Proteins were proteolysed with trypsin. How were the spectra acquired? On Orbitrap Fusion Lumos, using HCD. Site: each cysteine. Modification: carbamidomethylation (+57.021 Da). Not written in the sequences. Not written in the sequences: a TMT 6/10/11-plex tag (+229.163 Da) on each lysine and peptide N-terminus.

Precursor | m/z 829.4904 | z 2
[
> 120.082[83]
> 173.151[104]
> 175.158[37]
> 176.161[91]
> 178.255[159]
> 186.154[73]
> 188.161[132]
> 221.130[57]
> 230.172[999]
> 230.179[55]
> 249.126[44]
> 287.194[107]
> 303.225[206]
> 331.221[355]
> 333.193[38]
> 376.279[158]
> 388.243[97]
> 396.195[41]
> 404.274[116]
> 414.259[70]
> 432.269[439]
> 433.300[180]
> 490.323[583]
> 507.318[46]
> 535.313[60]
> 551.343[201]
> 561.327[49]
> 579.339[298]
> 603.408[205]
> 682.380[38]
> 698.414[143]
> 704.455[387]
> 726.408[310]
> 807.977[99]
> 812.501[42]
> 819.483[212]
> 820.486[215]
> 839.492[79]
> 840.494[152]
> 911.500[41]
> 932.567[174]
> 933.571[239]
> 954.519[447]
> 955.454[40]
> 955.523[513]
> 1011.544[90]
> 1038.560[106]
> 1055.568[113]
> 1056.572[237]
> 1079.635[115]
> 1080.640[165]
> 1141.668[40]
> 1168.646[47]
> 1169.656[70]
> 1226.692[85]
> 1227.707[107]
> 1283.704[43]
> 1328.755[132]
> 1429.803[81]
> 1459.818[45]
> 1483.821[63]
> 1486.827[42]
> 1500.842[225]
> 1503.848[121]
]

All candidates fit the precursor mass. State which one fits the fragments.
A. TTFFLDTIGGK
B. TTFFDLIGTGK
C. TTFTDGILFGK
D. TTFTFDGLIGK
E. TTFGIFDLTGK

Option A, TTFFLDTIGGK.

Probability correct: 0.99
Labelled peaks: {"imm F": 120.082, "int(TF-CO)": 221.130, "tag ion": 230.172, "int(TF)": 249.126, "a_1": 303.225, "b_1": 331.221, "y_1": 376.279, "int(TFF)": 396.195, "a_2": 404.274, "b_2-H2O": 414.259, "b_2": 432.269, "y_2": 433.300, "y_3": 490.323, "a_3": 551.343, "b_3-H2O": 561.327, "b_3": 579.339, "y_4": 603.408, "a_4": 698.414, "y_5": 704.455, "b_4": 726.408, "y_6": 819.483, "p-H2O++": 820.486, "b_5": 839.492, "y_7": 932.567, "b_6": 954.519, "b_6 isotope": 955.523, "b_7": 1055.568, "y_8": 1079.635, "b_8": 1168.646}